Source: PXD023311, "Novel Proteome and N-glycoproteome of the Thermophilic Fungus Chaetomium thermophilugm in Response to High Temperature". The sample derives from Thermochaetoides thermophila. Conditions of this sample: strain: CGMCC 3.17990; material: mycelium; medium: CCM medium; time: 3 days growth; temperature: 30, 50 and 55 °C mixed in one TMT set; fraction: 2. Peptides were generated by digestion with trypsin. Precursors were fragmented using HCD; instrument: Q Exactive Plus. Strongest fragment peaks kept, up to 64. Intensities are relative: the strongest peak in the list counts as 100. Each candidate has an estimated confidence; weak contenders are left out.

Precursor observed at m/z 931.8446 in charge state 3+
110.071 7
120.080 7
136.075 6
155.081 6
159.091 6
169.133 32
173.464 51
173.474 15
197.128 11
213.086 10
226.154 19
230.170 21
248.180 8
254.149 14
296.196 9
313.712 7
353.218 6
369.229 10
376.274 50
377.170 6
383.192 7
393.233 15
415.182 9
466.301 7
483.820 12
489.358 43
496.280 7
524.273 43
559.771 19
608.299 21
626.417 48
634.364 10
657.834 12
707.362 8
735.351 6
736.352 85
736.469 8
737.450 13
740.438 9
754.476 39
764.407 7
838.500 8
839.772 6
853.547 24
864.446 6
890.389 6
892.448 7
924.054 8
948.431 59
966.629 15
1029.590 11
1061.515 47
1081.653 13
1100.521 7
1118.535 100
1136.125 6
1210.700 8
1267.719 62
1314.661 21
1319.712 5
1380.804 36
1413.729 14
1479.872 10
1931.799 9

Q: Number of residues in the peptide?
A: 21 residues in total.

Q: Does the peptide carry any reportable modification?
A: Yes, this peptide carries a TMT 6/10/11-plex tag on the N-terminus and a TMT 6/10/11-plex tag on K21.

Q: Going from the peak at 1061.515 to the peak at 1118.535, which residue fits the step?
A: The step is 57.020; glycine (G) has residue mass 57.021 and matches it.

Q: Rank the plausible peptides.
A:
* [TMT6plex]-YMPDPDLGPVVIGEDLVQHLK[TMT6plex]: 99%

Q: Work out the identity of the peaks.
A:
- 110.071: immonium H
- 136.075: immonium Y
- 155.081: int GP
- 169.133: int PV-CO
- 197.128: int PV
- 213.086: int PD
- 230.170: whole tag
- 254.149: int GPV
- 296.196: int PVV
- 313.712: y3²⁺
- 353.218: int GPVV
- 369.229: y4-NH3²⁺
- 376.274: y1
- 383.192: int PDLG
- 393.233: b1
- 415.182: int IGED
- 466.301: int PVVIG
- 483.820: y6²⁺
- 489.358: y2
- 496.280: a2
- 524.273: b2
- 626.417: y3
- 634.364: y9²⁺
- 736.352: b4
- 736.469: y4-H2O
- 737.450: y4-NH3
- 740.438: y11²⁺
- 754.476: y4
- 838.500: y13²⁺
- 853.547: y5
- 948.431: b6
- 966.629: y6
- 1029.590: y17²⁺
- 1061.515: b7
- 1081.653: y7
- 1100.521: b8-H2O
- 1118.535: b8
- 1210.700: y8
- 1267.719: y9
- 1314.661: b10
- 1380.804: y10
- 1413.729: b11
- 1479.872: y11

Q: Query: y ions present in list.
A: y1, y2, y3, y4, y5, y6, y7, y8, y9, y10, y11, y13 and y17.

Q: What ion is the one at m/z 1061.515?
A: That's b7 at m/z 1061.515, in other words the first 7 residues (YMPDPDL), charge 1+.